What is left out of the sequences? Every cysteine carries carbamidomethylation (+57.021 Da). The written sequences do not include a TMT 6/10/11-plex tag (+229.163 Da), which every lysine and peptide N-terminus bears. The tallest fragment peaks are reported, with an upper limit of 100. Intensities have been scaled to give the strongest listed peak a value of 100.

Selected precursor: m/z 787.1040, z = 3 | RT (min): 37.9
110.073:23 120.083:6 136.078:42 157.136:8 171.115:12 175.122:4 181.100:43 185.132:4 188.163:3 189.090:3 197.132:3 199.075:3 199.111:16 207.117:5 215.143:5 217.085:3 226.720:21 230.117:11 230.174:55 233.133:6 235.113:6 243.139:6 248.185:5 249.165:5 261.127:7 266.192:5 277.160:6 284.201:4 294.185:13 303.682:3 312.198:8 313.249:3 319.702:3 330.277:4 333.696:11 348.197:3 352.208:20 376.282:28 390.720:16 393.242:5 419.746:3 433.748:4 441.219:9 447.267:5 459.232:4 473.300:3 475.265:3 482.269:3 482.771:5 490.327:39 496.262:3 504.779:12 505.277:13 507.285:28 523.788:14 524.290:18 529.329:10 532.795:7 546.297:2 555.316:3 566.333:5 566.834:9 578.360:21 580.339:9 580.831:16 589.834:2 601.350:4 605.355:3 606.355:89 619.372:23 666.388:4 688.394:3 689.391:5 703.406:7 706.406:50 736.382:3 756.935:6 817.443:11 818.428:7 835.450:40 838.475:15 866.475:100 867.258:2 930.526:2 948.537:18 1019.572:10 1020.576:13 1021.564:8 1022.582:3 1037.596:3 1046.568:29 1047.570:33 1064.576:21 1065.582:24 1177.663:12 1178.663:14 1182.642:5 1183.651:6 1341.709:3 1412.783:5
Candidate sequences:
#1 YNVPYPTLYAIESENK	0.99
Mods: only the fixed ones | Calculated mass: 2358.2513 Da | Backbone bonds with an ion: 14 of 15 | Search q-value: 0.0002 | Observed mass: 2358.290 Da | Order not fixed by the main ion series: P6-T7
Peak labels: y1 376.282; y2 490.327; y3 619.372; y4 706.406; y5 835.450; y6 948.537; y7 1019.572; y8 1182.642; b1 393.242; b2 507.285; b3 606.355; b4 703.406; b5 866.475; b7 1064.576; b8 1177.663; y2-NH3 473.300; y4-H2O 688.394; y5-H2O 817.443; y5-NH3 818.428; y6-H2O 930.526; b7-H2O 1046.568; a3 578.360; a5 838.475; AI-CO internal 157.136; PT-CO internal 171.115; PT-H2O internal 181.100; AI internal 185.132; ES-CO internal 189.090; VP internal 197.132; ES-H2O internal 199.075; PT internal 199.111; YA-CO internal 207.117; TL internal 215.143; ES internal 217.085; PY-CO internal 233.133; YA internal 235.113; IE internal 243.139; LY-CO internal 249.165; PY internal 261.127; LY internal 277.160; PTL-H2O internal 294.185; PTL internal 312.198; LYA internal 348.197; PYPT internal 459.232; YPTL internal 475.265; PTLYA internal 546.297; immonium Y 136.078; cleaved tag 230.174; b7-H2O 13C 1047.570; b7 13C 1065.582; b8 13C 1178.663; y8 13C 1183.651

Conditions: Species sampled: Arabidopsis thaliana. Sample details: material: whole seedlings. The proteins had been digested by trypsin. Instrument = Q Exactive; fragmentation = HCD.